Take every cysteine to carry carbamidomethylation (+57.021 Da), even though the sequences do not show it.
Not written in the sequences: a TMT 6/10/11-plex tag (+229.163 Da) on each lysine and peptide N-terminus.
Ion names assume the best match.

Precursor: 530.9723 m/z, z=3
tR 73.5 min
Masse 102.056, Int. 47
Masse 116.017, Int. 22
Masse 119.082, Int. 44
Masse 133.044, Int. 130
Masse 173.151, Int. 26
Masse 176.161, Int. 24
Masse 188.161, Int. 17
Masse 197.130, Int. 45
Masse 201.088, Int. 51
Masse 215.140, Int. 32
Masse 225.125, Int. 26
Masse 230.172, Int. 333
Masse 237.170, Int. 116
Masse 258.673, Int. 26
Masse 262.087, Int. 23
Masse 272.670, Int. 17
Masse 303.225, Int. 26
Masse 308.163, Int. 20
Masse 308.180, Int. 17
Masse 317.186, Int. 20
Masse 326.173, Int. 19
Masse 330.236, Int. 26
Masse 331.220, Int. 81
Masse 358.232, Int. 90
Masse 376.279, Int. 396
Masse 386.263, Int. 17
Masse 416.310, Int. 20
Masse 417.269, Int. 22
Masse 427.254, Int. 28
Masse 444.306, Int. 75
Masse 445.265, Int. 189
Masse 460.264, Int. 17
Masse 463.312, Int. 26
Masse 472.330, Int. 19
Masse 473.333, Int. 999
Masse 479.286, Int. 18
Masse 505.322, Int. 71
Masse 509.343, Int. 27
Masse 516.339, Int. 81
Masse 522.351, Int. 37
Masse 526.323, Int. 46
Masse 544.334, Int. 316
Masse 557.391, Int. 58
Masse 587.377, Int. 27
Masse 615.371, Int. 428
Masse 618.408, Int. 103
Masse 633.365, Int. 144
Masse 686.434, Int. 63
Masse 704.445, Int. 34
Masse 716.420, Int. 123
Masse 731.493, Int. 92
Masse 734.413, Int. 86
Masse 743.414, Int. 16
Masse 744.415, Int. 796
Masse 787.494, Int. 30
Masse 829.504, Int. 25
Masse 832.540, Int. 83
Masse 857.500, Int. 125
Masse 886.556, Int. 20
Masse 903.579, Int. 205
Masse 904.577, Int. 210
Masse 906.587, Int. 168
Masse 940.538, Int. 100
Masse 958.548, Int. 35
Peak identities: 473.333 y2 | 744.415 b5 | 615.371 b4 | 376.279 y1 | 230.172 cleaved tag | 544.334 b3 | 445.265 b2 | 633.365 y3 | 133.044 imm(C(cam)) | 857.500 b6 | 716.420 a5 | 237.170 y2^2 | 940.538 b7-H2O | 358.232 b1 | 734.413 y4 | 516.339 a3 | 201.088 int. AE | 102.056 imm(E) | 526.323 b3-H2O | 197.130 int. LT-H2O | 958.548 b7 | 215.140 int. LT | 427.254 b2-H2O | 587.377 a4 | 330.236 a1 | 829.504 a6 | 262.087 int. TC | 417.269 a2 | 317.186 y3^2
Possible peptides:
* QSVAELTCPK, probability 0.99
Chemical formula: C63[13C]8H121N15[15N]2O21S
Calculated mass: 1589.8853 Da
Precursor mass error: +6.2 ppm
Explained intensity: 73%
Species: Desulfitobacterium hafniense

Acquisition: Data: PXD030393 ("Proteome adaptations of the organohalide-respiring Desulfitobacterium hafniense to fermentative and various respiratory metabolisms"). Species sampled: Desulfitobacterium hafniense DCB-2. Experimental condition: strain: DCB-2; material: cells; extract: OFF-Gel peptide fraction; fraction: 07. Protein cleavage by trypsin. The fragmentation method was HCD, and the measurements were made on Orbitrap Fusion Lumos.